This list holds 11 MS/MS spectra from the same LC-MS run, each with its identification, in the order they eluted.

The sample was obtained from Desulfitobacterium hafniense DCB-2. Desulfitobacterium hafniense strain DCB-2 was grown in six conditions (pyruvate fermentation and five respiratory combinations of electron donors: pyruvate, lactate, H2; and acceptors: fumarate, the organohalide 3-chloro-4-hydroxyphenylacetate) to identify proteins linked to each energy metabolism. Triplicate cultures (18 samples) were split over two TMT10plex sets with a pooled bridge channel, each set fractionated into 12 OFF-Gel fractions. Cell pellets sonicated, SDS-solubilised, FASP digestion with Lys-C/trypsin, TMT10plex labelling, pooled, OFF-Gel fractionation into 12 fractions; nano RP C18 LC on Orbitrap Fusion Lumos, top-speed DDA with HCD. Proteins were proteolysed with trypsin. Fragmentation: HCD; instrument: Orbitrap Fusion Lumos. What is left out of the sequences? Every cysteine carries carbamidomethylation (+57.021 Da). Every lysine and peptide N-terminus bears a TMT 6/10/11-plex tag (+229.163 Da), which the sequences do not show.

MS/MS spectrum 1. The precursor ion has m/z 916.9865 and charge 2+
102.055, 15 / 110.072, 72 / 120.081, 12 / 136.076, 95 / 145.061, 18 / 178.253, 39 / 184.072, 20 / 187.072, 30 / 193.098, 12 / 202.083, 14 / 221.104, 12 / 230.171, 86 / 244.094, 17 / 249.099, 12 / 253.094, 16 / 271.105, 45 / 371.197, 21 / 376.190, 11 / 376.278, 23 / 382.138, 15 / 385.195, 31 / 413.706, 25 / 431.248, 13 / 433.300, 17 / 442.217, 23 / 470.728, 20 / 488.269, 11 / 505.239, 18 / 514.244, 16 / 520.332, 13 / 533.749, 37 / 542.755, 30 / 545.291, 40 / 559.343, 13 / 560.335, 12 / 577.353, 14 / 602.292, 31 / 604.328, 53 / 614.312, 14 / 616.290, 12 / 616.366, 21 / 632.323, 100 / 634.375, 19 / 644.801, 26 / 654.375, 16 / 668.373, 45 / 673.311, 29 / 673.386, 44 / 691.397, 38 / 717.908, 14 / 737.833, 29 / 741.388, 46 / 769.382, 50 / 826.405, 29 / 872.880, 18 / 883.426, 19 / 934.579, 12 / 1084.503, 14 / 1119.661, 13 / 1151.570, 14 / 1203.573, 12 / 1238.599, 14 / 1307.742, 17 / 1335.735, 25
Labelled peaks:
| m/z | ion |
|---|---|
| 271.105 | y2 +HD |
| 934.579 | b4 |
| 1119.661 | b6 +GQ |
| 560.335 | b6²⁺ |
| 1335.735 | b8 +SE |
| 668.373 | b8²⁺ |
| 717.908 | b9²⁺ +V |
| 253.094 | y2-H2O |
| 382.138 | y3-NH3 |
| 1307.742 | a8 |
| 102.055 | imm(E) |
| 110.072 | imm(H) |
| 120.081 | imm(F) |
| 230.171 | cleaved tag |
Rank 1: AKFEGQSEVQHD
Conf.: probable, 90%
Bond coverage: 5 of 11 | From protein: Oligopeptide/dipeptide ABC transporter, ATPase subunit (Dhaf_3018, B8FZY0)

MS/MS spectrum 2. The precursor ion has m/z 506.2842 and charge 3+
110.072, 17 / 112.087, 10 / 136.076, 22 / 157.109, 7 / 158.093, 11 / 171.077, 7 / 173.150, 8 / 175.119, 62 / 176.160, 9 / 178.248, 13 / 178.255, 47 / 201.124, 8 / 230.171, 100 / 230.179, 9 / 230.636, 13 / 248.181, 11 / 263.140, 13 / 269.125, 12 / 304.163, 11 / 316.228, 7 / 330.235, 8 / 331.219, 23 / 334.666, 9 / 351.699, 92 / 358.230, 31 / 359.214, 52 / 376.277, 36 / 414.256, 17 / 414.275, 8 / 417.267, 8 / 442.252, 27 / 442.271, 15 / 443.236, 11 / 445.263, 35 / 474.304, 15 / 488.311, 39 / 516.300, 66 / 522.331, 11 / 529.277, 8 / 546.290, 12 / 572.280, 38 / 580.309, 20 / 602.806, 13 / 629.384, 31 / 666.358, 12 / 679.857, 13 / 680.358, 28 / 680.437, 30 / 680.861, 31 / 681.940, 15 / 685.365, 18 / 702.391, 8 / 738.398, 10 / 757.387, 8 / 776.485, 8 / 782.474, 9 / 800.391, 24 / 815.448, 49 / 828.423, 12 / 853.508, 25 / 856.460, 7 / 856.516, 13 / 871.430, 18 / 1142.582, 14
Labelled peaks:
| m/z | ion |
|---|---|
| 175.119 | y1 +R |
| 304.163 | y2 +E |
| 230.636 | y3²⁺ +R |
| 702.391 | y5 +IE |
| 351.699 | y5²⁺ |
| 580.309 | y10²⁺ |
| 358.230 | b1 +Q |
| 445.263 | b2 +S |
| 516.300 | b3 +A |
| 629.384 | b4 +L |
| 815.448 | b6 +AD |
| 157.109 | y1-H2O |
| 158.093 | y1-NH3 |
| 442.252 | y3-H2O |
| 443.236 | y3-NH3 |
| 572.280 | y4-NH3 |
| 685.365 | y5-NH3 |
| 800.391 | y6-NH3 |
| 871.430 | y7-NH3 |
| 1142.582 | y10-NH3 |
| 330.235 | a1 |
| 417.267 | a2 |
| 112.087 | imm(R-NH3) |
| 230.171 | cleaved tag |
Rank 1: QSALADIERER
Conf.: secure, 99%
Bond coverage: 8 of 10 | From protein: ATP synthase subunit b (atpF, Q24MN7)

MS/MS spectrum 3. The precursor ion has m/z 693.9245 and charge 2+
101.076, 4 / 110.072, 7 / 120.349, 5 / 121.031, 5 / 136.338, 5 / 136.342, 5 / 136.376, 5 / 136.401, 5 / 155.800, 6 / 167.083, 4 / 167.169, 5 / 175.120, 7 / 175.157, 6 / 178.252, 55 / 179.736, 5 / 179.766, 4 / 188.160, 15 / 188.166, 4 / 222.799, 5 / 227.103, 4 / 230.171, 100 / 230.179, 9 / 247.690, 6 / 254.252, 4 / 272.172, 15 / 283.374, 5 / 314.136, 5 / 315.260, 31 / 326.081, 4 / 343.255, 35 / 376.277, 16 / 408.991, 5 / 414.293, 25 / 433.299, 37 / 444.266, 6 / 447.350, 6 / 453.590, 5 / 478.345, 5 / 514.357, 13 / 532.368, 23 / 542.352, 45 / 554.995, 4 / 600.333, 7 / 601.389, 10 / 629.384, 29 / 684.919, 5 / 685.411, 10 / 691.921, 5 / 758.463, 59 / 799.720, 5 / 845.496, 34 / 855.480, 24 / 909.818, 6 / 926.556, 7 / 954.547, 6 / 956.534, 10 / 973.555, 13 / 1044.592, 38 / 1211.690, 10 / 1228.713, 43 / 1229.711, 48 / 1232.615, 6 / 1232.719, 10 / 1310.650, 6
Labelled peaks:
| m/z | ion |
|---|---|
| 376.277 | y1 +K |
| 433.299 | y2 +G |
| 532.368 | y3 +V |
| 758.463 | y5 +PE |
| 845.496 | y6 +S |
| 973.555 | y7 +Q |
| 1044.592 | y8 +A |
| 343.255 | b1 +I |
| 414.293 | b2 +A |
| 542.352 | b3 +Q |
| 629.384 | b4 +S |
| 855.480 | b6 +PE |
| 954.547 | b7 +V |
| 956.534 | y7-NH3 |
| 315.260 | a1 |
| 514.357 | a3 |
| 601.389 | a4 |
| 926.556 | a7 |
| 684.919 | precursor-H2O²⁺ |
| 685.411 | precursor-NH3²⁺ |
| 227.103 | int(PE) |
| 314.136 | int(SPE) |
| 230.171 | cleaved tag |
Rank 1: IAQSPEVGK
Conf.: secure, 99%
Bond coverage: 7 of 8 | From protein: Phosphoribosylamine--glycine ligase (purD, B8FP07)

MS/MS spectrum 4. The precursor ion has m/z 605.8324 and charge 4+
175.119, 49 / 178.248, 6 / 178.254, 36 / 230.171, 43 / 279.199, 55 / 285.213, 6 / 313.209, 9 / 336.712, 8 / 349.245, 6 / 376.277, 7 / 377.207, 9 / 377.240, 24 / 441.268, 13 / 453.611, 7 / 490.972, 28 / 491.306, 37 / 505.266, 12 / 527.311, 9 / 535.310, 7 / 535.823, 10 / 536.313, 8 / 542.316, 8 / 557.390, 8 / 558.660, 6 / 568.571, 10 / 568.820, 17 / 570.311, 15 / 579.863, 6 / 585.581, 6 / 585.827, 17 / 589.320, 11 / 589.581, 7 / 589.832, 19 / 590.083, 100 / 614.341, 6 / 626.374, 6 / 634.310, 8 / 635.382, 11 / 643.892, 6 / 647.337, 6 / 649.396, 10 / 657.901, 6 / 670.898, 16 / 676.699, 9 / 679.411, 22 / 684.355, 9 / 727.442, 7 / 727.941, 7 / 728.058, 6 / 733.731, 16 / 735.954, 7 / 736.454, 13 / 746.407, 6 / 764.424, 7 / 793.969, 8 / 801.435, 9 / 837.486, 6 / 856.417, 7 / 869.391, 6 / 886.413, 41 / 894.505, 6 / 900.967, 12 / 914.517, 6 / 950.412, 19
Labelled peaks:
| m/z | ion |
|---|---|
| 175.119 | y1 +R |
| 557.390 | y4 +IIR |
| 279.199 | y4²⁺ |
| 336.712 | y5²⁺ +D |
| 579.863 | y7²⁺ +KE |
| 643.892 | y8²⁺ +Q |
| 679.411 | y9²⁺ +A |
| 735.954 | y10²⁺ +L |
| 490.972 | y10³⁺ |
| 377.207 | b1 +M[Oxidation] |
| 505.266 | b2 +Q |
| 634.310 | b3 +E |
| 950.412 | b6 +NSD |
| 313.209 | y2-H2O |
| 635.382 | y8-NH3²⁺ |
| 670.898 | y9-NH3²⁺ |
| 727.442 | y10-NH3²⁺ |
| 441.268 | b2-CH4SO |
| 570.311 | b3-CH4SO |
| 684.355 | b4-CH4SO |
| 886.413 | b6-CH4SO |
| 589.832 | precursor-CH4SO⁴⁺ |
| 230.171 | cleaved tag |
| 491.306 | y10³⁺ isotope |
| 727.941 | y10-NH3²⁺ isotope |
| 736.454 | y10²⁺ isotope |
Rank 1: M[Oxidation]QENSDLAQKEDIIRR
Conf.: secure, 99%
Bond coverage: 10 of 15 | From protein: Transcriptional regulator (Dhaf_3585, B8FQR5)

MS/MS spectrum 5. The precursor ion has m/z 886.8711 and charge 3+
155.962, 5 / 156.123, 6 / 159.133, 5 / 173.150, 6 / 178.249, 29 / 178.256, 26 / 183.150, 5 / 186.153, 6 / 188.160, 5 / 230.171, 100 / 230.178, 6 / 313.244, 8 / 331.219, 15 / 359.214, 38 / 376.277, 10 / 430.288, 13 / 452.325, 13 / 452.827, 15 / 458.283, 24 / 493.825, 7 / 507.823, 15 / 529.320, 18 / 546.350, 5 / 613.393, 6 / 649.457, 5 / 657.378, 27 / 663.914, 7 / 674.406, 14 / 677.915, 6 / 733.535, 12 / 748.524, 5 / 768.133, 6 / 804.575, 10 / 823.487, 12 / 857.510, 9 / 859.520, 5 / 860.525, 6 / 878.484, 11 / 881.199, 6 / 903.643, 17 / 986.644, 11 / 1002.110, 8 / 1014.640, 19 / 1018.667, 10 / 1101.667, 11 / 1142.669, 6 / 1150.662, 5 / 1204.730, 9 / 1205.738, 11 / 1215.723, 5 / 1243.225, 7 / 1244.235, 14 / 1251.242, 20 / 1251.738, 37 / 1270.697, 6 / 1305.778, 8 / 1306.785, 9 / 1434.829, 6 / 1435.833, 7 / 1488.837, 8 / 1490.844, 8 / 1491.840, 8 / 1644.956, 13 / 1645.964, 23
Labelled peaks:
| m/z | ion |
|---|---|
| 376.277 | y1 +K |
| 733.535 | y2 +K |
| 804.575 | y3 +A |
| 903.643 | y4 +V |
| 452.325 | y4²⁺ |
| 1018.667 | y5 +D |
| 1204.730 | y7 +GE |
| 1305.778 | y8 +T |
| 1434.829 | y9 +E |
| 1644.956 | y11 +PI |
| 359.214 | b1 +E |
| 458.283 | b2 +V |
| 529.320 | b3 +A |
| 657.378 | b4 +Q |
| 1014.640 | b5 +K |
| 507.823 | b5²⁺ |
| 878.484 | b12²⁺ |
| 331.219 | a1 |
| 430.288 | a2 |
| 986.644 | a5 |
| 881.199 | precursor-NH3³⁺ |
| 230.171 | cleaved tag |
| 452.827 | y4²⁺ isotope |
| 1205.738 | y7 isotope |
| 1306.785 | y8 isotope |
| 1435.833 | y9 isotope |
| 1645.964 | y11 isotope |
Rank 1: EVAQKPIETGEDVAKK
Conf.: secure, 99%
Bond coverage: 13 of 15 | From protein: Uncharacterized protein (Dhaf_1039, B8FZM5)

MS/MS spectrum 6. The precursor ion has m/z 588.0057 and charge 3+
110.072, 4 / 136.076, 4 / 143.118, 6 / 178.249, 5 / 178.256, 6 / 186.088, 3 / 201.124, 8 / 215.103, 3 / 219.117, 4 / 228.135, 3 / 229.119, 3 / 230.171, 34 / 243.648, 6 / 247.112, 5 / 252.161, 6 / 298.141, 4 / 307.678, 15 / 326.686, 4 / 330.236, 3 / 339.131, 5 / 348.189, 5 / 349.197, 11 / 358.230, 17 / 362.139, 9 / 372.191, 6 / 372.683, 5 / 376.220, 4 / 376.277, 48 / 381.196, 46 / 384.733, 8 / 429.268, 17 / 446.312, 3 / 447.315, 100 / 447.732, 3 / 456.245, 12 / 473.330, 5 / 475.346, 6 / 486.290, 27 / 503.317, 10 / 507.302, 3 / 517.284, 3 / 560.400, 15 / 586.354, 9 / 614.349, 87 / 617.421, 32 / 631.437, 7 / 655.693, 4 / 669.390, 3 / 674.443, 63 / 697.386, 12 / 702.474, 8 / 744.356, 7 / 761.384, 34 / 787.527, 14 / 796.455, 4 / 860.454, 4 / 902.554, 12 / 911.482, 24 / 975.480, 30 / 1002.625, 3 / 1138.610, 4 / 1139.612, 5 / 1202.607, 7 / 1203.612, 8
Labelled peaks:
| m/z | ion |
|---|---|
| 376.277 | y1 +K |
| 447.315 | y2 +A |
| 560.400 | y3 +I |
| 617.421 | y4 +G |
| 674.443 | y5 +G |
| 787.527 | y6 +L |
| 902.554 | y7 +D |
| 358.230 | b1 +Q |
| 429.268 | b2 +A |
| 486.290 | b3 +G |
| 614.349 | b4 +Q |
| 761.384 | b5 +M[Oxidation] |
| 860.454 | b6 +V |
| 975.480 | b7 +D |
| 1202.607 | b10 +LGG |
| 697.386 | b5-CH4SO |
| 744.356 | b5-NH3 |
| 796.455 | b6-CH4SO |
| 911.482 | b7-CH4SO |
| 1138.610 | b10-CH4SO |
| 330.236 | a1 |
| 586.354 | a4 |
| 186.088 | int(GQ) |
| 201.124 | int(DL-CO) |
| 215.103 | int(VD) |
| 219.117 | int(M[Oxidation]V-CO) |
| 228.135 | int(LGG) |
| 229.119 | int(DL) |
| 247.112 | int(M[Oxidation]V) |
| 362.139 | int(M[Oxidation]VD) |
| 230.171 | cleaved tag |
| 1139.612 | b10-CH4SO isotope |
| 1203.612 | b10 isotope |
Rank 1: QAGQM[Oxidation]VDLGGIAK
Conf.: secure, 99%
Bond coverage: 12 of 12 | From protein: FAD:protein FMN transferase (Dhaf_1499, B8FP26)

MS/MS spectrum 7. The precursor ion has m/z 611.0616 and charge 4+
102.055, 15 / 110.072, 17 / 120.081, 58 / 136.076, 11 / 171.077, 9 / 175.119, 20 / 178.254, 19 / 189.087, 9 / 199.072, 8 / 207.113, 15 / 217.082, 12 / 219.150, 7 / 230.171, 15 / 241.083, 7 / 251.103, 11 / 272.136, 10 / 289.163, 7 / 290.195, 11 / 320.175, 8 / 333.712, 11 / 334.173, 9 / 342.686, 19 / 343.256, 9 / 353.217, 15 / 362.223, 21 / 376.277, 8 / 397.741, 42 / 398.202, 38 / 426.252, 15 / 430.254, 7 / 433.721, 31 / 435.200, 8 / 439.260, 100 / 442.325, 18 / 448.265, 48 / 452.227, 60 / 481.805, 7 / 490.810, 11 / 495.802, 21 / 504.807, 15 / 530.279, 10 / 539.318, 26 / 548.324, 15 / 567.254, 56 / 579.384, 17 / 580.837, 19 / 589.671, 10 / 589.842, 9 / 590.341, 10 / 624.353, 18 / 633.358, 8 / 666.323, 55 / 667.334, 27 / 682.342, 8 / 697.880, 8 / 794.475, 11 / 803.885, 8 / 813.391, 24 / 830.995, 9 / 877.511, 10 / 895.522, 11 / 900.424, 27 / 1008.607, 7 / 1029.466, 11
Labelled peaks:
| m/z | ion |
|---|---|
| 175.119 | y1 +R |
| 289.163 | y2 +N |
| 452.227 | y3 +Y |
| 567.254 | y4 +D |
| 666.323 | y5 +V |
| 813.391 | y6 +F |
| 900.424 | y7 +S |
| 1029.466 | y8 +E |
| 343.256 | b1 +L |
| 442.325 | b2 +V |
| 579.384 | b3 +H |
| 290.195 | b3²⁺ |
| 333.712 | b4²⁺ +S |
| 362.223 | b5²⁺ +G |
| 794.475 | b6 +A |
| 397.741 | b6²⁺ |
| 895.522 | b7 +T |
| 448.265 | b7²⁺ |
| 1008.607 | b8 +I |
| 504.807 | b8²⁺ |
| 548.324 | b9²⁺ +S |
| 272.136 | y2-NH3 |
| 435.200 | y3-NH3 |
| 353.217 | b5-H2O²⁺ |
| 877.511 | b7-H2O |
| 439.260 | b7-H2O²⁺ |
| 495.802 | b8-H2O²⁺ |
| 539.318 | b9-H2O²⁺ |
| 589.842 | b10-H2O²⁺ |
| 633.358 | b11-H2O²⁺ |
| 697.880 | b12-H2O²⁺ |
| 171.077 | int(ST-H2O) |
| 189.087 | int(ST) |
| 199.072 | int(SE-H2O) |
| 217.082 | int(SE) |
| 102.055 | imm(E) |
| 110.072 | imm(H) |
| 120.081 | imm(F) |
| 136.076 | imm(Y) |
| 230.171 | cleaved tag |
| 590.341 | b10-H2O²⁺ isotope |
Rank 1: LVHSGATISTSEESFVDYNR
Conf.: secure, 99%
Bond coverage: 17 of 19 | From protein: Aspartyl/glutamyl-tRNA(Asn/Gln) amidotransferase subunit B (gatB, B8FP47)

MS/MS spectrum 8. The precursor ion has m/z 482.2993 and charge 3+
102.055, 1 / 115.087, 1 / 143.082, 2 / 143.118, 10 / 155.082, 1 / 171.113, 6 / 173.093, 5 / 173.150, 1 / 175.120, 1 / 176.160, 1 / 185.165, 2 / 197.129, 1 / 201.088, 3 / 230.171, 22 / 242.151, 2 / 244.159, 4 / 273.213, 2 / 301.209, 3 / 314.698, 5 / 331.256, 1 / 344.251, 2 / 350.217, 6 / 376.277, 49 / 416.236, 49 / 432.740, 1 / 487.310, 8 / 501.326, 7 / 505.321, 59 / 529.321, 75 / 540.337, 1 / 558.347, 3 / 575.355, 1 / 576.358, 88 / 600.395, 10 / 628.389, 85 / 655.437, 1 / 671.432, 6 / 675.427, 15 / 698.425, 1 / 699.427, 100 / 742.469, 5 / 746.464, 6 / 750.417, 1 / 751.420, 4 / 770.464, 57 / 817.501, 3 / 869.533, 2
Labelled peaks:
| m/z | ion |
|---|---|
| 376.277 | y1 +K |
| 505.321 | y2 +E |
| 576.358 | y3 +A |
| 675.427 | y4 +V |
| 746.464 | y5 +A |
| 817.501 | y6 +A |
| 301.209 | b1 +A |
| 416.236 | b2 +D |
| 529.321 | b3 +L |
| 628.389 | b4 +V |
| 699.427 | b5 +A |
| 770.464 | b6 +A |
| 869.533 | b7 +V |
| 487.310 | y2-H2O |
| 244.159 | y2-H2O²⁺ |
| 558.347 | y3-H2O |
| 273.213 | a1 |
| 501.326 | a3 |
| 600.395 | a4 |
| 671.432 | a5 |
| 742.469 | a6 |
| 115.087 | int(AA-CO) |
| 143.082 | int(AA) |
| 143.118 | int(VA-CO) |
| 171.113 | int(VA) |
| 173.093 | int(AE-CO) |
| 201.088 | int(AE) |
| 242.151 | int(VAA) |
| 102.055 | imm(E) |
| 230.171 | cleaved tag |
Rank 1: ADLVAAVAEK
Conf.: secure, 99%
Bond coverage: 9 of 9 | From protein: Histone family protein DNA-binding protein (Dhaf_0135, B8FZC1)

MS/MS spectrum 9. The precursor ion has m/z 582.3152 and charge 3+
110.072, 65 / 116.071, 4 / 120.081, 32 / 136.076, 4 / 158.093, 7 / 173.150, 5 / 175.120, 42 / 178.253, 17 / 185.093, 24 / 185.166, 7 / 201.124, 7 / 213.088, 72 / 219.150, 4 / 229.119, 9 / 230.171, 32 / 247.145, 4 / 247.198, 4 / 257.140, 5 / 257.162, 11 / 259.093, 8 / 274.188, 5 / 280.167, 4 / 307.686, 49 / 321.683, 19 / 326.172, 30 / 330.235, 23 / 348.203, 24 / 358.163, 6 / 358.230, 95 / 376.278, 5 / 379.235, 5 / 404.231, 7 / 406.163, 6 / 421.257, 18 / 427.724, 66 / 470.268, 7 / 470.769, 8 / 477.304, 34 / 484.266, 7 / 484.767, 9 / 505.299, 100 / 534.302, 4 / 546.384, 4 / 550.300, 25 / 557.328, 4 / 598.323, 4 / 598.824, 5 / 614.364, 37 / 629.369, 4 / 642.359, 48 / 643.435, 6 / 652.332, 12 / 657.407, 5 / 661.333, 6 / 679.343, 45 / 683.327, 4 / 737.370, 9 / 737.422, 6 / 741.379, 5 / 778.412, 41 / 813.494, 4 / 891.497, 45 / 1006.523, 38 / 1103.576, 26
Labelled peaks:
| m/z | ion |
|---|---|
| 175.120 | y1 +R |
| 274.188 | y2 +V |
| 421.257 | y3 +F |
| 550.300 | y4 +E |
| 679.343 | y5 +E |
| 778.412 | y6 +V |
| 891.497 | y7 +L |
| 1006.523 | y8 +D |
| 1103.576 | y9 +P |
| 358.230 | b1 +Q |
| 505.299 | b2 +F |
| 642.359 | b3 +H |
| 321.683 | b3²⁺ |
| 427.724 | b5²⁺ +PD |
| 484.266 | b6²⁺ +L |
| 598.323 | b8²⁺ +VE |
| 158.093 | y1-NH3 |
| 257.162 | y2-NH3 |
| 404.231 | y3-NH3 |
| 661.333 | y5-H2O |
| 330.235 | a1 |
| 477.304 | a2 |
| 614.364 | a3 |
| 185.093 | int(PD-CO) |
| 201.124 | int(DL-CO) |
| 213.088 | int(PD) |
| 219.150 | int(FV-CO) |
| 229.119 | int(DL) |
| 247.145 | int(FV) |
| 259.093 | int(EE) |
| 326.172 | int(PDL) |
| 358.163 | int(VEE) |
| 406.163 | int(EEF) |
| 683.327 | int(PDLVEE) |
| 110.072 | imm(H) |
| 120.081 | imm(F) |
| 230.171 | cleaved tag |
| 598.824 | b8²⁺ isotope |
Rank 1: QFHPDLVEEFVR
Conf.: secure, 99%
Bond coverage: 11 of 11 | From protein: Metal dependent phosphohydrolase (Dhaf_4405, B8FVK8)

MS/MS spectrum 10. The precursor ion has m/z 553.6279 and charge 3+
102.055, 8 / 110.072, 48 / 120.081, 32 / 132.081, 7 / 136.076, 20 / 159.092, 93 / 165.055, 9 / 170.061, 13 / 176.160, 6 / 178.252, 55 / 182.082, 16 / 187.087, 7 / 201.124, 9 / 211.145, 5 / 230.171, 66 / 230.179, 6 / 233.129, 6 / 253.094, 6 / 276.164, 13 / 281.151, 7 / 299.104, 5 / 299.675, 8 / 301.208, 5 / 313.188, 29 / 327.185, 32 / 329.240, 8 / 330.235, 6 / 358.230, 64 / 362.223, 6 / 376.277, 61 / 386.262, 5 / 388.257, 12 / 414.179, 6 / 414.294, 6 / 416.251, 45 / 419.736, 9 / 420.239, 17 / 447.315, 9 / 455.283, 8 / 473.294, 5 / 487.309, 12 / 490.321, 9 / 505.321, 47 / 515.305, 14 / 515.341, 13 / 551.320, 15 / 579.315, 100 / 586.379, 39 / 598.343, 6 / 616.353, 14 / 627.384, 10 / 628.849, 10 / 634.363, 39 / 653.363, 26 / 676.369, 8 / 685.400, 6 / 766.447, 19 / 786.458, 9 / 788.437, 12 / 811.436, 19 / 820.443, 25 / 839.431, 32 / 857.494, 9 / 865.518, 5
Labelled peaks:
| m/z | ion |
|---|---|
| 376.277 | y1 +K |
| 505.321 | y2 +E |
| 634.363 | y3 +E |
| 820.443 | y4 +W |
| 416.251 | b1 +W |
| 579.315 | b2 +Y |
| 676.369 | b3 +P |
| 839.431 | b4 +Y |
| 487.309 | y2-H2O |
| 616.353 | y3-H2O |
| 388.257 | a1 |
| 551.320 | a2 |
| 811.436 | a4 |
| 102.055 | imm(E) |
| 136.076 | imm(Y) |
| 159.092 | imm(W) |
| 230.171 | cleaved tag |
Rank 1: WYPYWEEK
Conf.: secure, 99%
Bond coverage: 7 of 7 | From protein: Valine--tRNA ligase (valS, B8FVG4)

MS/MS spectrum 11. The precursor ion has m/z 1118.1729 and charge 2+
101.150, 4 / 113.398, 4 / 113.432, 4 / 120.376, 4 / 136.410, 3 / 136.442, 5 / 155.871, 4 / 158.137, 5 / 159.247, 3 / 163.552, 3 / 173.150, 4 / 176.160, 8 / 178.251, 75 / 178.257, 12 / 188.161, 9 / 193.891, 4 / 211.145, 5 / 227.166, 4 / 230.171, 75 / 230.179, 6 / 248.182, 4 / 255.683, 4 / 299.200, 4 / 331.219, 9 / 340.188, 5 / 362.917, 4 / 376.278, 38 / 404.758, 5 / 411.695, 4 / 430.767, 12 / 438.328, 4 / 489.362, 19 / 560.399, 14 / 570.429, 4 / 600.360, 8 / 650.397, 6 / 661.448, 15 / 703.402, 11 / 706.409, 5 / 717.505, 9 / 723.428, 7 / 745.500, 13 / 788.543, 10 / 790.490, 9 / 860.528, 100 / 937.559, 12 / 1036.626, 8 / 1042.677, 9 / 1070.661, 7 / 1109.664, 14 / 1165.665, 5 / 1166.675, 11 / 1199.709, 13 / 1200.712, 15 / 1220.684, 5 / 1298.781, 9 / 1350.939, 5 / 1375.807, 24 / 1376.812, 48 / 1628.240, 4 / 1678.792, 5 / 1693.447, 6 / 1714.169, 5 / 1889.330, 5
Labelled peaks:
| m/z | ion |
|---|---|
| 376.278 | y1 +K |
| 489.362 | y2 +L |
| 560.399 | y3 +A |
| 661.448 | y4 +T |
| 790.490 | y5 +E |
| 937.559 | y6 +F |
| 1036.626 | y7 +V |
| 1165.665 | y8 +E |
| 1375.807 | y10 +PI |
| 331.219 | b1 +T |
| 745.500 | b3 +GK |
| 860.528 | b4 +D |
| 1070.661 | b6 +PI |
| 1199.709 | b7 +E |
| 600.360 | b7²⁺ |
| 1298.781 | b8 +V |
| 723.428 | b9²⁺ +F |
| 717.505 | a3 |
| 1042.677 | a6 |
| 1109.664 | precursor-NH3²⁺ |
| 211.145 | int(PI) |
| 340.188 | int(PIE) |
| 230.171 | cleaved tag |
| 1200.712 | b7 isotope |
Rank 1: TGKDPIEVFETALK
Conf.: secure, 99%
Bond coverage: 11 of 13 | From protein: Small ribosomal subunit protein uS7 (rpsG, B8G1W2)